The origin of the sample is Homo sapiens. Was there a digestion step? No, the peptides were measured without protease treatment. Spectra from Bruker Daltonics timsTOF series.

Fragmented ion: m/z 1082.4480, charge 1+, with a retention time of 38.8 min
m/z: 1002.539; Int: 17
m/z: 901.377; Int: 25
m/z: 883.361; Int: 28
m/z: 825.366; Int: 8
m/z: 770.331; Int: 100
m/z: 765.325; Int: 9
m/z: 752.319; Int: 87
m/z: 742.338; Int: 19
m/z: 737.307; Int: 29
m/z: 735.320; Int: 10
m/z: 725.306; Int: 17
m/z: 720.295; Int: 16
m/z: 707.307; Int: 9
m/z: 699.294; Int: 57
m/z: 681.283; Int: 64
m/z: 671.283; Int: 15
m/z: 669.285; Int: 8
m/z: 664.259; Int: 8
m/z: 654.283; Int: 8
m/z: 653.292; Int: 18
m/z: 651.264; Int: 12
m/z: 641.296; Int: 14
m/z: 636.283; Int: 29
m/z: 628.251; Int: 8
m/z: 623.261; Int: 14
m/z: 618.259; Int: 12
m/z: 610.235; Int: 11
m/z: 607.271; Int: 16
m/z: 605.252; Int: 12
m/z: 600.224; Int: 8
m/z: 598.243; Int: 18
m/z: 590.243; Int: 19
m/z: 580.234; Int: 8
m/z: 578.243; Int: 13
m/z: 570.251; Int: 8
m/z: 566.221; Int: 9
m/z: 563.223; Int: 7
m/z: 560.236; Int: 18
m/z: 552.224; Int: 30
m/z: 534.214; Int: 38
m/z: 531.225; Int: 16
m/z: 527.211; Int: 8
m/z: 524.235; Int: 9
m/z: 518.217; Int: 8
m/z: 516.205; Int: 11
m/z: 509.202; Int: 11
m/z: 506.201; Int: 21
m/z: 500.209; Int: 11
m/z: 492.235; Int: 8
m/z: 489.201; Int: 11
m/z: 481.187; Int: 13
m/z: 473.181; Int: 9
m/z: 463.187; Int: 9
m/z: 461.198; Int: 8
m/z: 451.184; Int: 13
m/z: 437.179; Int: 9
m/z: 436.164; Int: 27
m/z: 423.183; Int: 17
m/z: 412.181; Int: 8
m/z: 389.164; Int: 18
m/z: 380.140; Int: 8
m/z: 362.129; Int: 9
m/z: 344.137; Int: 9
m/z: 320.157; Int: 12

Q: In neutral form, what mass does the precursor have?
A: The value is 1081.441 Da, the product of (m/z − 1.00728) and 1.

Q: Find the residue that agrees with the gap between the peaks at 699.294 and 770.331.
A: Measured gap 71.037 versus residue mass 71.037: a match to alanine (A).

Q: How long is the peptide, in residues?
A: It has 9 residues.

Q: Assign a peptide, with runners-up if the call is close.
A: ATDYTFAMY - 0.99

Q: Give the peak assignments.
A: 531.225 y4; 451.184 b4; 552.224 b5; 699.294 b6; 770.331 b7; 901.377 b8; 534.214 b5-H2O; 681.283 b6-H2O; 752.319 b7-H2O; 883.361 b8-H2O; 423.183 a4; 524.235 a5; 742.338 a7; 320.157 internal TFA; 362.129 internal TDY-H2O; 380.140 internal TDY; 412.181 internal YTF; 481.187 internal TDYT; 527.211 internal DYTF

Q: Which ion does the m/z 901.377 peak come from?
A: The ion observed at m/z 901.377 is b8. It represents the first 8 residues (ATDYTFAM), charge 1+.

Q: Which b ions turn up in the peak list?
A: b4, b5, b6, b7 and b8.

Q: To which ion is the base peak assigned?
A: What appears at m/z 770.331 is b7, namely the first 7 residues (ATDYTFA), charge 1+.

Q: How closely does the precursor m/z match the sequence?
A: By calculation the m/z is 1082.4499, which means an error of -1.8 ppm.